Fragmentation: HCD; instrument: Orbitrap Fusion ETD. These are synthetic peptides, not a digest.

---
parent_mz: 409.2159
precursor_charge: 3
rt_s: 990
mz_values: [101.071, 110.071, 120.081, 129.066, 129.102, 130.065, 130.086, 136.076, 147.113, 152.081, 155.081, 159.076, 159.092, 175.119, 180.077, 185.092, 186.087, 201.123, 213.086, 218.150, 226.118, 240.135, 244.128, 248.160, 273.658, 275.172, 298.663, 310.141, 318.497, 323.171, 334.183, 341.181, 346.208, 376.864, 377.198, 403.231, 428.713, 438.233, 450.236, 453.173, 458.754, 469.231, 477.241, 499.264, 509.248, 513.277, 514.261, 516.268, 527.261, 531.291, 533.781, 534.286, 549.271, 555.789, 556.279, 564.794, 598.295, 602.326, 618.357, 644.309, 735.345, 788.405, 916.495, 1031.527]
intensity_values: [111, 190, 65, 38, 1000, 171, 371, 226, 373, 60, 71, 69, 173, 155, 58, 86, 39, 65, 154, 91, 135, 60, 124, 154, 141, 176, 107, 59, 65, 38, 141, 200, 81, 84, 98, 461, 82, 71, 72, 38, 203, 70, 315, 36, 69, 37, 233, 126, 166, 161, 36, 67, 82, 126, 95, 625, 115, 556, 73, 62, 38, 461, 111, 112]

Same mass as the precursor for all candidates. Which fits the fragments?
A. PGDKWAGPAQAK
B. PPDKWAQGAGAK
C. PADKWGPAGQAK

B, which is PPDKWAQGAGAK. The counts of b and y ions that match are 5 for A, 15 for B and 6 for C.

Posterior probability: 99%
Assignments: 101.071 immonium Q; 129.066 int(GA); 129.102 y1-H2O; 130.086 y1-NH3; 147.113 y1; 159.092 immonium W; 185.092 int(PD-CO); 186.087 int(QG); 201.123 y2-NH3; 213.086 int(PD); 218.150 y2; 244.128 int(DK); 275.172 y3; 310.141 b3; 341.181 int(PDK); 346.208 y4; 376.864 y11 3+; 377.198 y11 3+ iso1; 403.231 y5; 438.233 b4; 450.236 y9-NH3 2+; 458.754 y9 2+; 514.261 y6-NH3; 516.268 y10 2+; 527.261 int(PDKW); 531.291 y6; 555.789 y11-H2O 2+; 556.279 y11-NH3 2+; 564.794 y11 2+; 598.295 int(PDKWA); 602.326 y7; 788.405 y8; 916.495 y9; 1031.527 y10